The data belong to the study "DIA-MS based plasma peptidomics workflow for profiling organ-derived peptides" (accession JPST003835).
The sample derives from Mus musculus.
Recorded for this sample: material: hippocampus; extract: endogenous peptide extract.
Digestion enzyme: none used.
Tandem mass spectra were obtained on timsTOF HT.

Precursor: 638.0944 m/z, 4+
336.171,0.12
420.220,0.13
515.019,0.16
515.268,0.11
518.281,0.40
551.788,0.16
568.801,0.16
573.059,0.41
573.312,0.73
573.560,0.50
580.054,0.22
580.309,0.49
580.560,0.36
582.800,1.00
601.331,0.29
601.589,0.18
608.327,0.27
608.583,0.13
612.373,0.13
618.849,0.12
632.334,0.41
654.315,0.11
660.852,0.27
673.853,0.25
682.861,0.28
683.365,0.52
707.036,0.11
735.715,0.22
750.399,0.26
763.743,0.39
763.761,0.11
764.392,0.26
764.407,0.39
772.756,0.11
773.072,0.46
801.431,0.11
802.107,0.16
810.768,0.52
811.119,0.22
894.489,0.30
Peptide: (ac)-ARMNRPAPVEVTYKNMRFLIT
Match probability: 0.99
Modified residues: acetylation on the N-terminus
Taxon: Mus musculus
Residues whose order the peaks leave open: A1-R5, P6-A7, P8-V9, N15-L19
Labelled peaks: 336.17: b5²⁺, 420.22: b7²⁺, 518.28: b9²⁺, 582.80: b10²⁺, 632.33: b11²⁺, 654.32: b5-NH3, 673.85: b12-H2O²⁺, 682.86: b12²⁺, 764.39: b13²⁺, 773.07: b19³⁺, 810.77: b20³⁺, 894.49: y7